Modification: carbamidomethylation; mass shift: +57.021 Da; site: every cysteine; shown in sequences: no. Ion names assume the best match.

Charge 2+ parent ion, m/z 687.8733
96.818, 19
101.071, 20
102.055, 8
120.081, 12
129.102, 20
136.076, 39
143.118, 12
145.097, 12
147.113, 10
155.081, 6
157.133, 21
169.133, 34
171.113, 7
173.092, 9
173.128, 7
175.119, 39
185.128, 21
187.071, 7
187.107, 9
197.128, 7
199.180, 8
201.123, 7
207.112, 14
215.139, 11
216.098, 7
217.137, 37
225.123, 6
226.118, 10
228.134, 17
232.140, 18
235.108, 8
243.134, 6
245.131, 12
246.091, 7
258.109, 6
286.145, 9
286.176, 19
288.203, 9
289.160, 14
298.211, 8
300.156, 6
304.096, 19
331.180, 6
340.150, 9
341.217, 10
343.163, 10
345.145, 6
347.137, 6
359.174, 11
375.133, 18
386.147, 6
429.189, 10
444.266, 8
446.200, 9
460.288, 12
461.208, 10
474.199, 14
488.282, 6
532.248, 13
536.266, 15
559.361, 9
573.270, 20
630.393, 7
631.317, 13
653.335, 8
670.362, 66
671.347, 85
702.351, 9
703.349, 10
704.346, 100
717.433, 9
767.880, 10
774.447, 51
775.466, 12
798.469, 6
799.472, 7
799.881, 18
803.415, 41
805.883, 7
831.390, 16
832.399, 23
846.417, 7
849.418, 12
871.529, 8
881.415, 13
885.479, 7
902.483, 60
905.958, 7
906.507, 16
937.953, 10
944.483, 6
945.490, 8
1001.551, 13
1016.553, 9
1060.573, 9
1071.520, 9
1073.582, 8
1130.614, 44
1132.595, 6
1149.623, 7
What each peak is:
* 102.055 = immonium E
* 175.119 = y1
* 217.137 = a2
* 245.131 = b2
* 288.203 = y2
* 331.180 = a4
* 359.174 = b4
* 460.288 = y4
* 559.361 = y5
* 630.393 = y6
* 774.447 = y8
* 885.479 = y9-H2O
* 1130.614 = y12
Rank 1: LMGGLEGSAVTAIR
Confidence: 99%
Next best: n/a
Modified residues: none
Monoisotopic mass: 1373.7337 Da
Neutral mass: 1373.732 Da
Peptide ends: one end was not made by the enzyme
Residues whose order the peaks leave open: L1-M2, L5-E6, G7-S8, T11-A12

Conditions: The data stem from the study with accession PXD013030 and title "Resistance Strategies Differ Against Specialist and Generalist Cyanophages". The sample: organism: Synechococcus; treatment: cyanophage infection. Protease for the digest: trypsin. Recorded with HCD fragmentation (instrument: Q Exactive).